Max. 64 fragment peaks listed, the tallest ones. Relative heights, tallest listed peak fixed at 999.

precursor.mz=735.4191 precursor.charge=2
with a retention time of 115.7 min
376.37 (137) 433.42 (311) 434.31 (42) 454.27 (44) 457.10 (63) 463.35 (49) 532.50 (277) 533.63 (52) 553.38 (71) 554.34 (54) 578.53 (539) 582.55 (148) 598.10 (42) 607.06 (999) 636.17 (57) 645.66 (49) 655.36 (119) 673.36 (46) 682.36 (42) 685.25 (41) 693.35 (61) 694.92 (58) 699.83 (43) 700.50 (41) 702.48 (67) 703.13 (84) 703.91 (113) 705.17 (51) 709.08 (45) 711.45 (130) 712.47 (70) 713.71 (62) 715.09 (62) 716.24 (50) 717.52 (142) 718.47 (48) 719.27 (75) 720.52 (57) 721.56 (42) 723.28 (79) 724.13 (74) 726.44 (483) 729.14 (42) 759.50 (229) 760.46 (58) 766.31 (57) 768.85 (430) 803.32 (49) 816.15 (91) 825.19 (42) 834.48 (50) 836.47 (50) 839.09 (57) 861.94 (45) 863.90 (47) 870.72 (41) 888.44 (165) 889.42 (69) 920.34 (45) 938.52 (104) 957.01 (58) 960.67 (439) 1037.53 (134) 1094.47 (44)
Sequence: AWGPGLEGGIVGK(tmt)
Assignment confidence: 99%
Other candidates: none found
Molecular formula: C65[13C]4H109N16[15N]O18 | Mass error: -0.3 ppm | Intensity explained: 55% | Backbone bonds with an ion: 9 of 12 | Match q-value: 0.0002 | Protein: Filamin-A (Flna, Q8BTM8) | Protein's organism: Mus musculus | Measured neutral mass: 1468.824 Da
Ions assigned:
607.06 → y11^2+
578.53 → y10^2+
726.44 → p-H2O^2+
433.42 → y2
532.50 → y3
759.50 → y6
888.44 → y7
582.55 → b6
376.37 → y1
1037.53 → b11
711.45 → b7
938.52 → b10
712.47 → b7 13C
889.42 → y7 13C
702.48 → y5
693.35 → b7-H2O
760.46 → y6 13C
533.63 → y3 13C
645.66 → y4
434.31 → y2 13C

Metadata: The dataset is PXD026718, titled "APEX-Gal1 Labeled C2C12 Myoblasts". Species sampled: Mus musculus. Sample conditions: strain: C2C12; material: myoblast cells; treatment: APEX-galectin-1 proximity labeling; extract: streptavidin enrichment of biotinylated proteins. Proteins were digested with trypsin. Spectra were acquired by CID fragmentation; the instrument was Orbitrap Fusion. Fragments were measured at unit resolution, so match them within 0.5 m/z.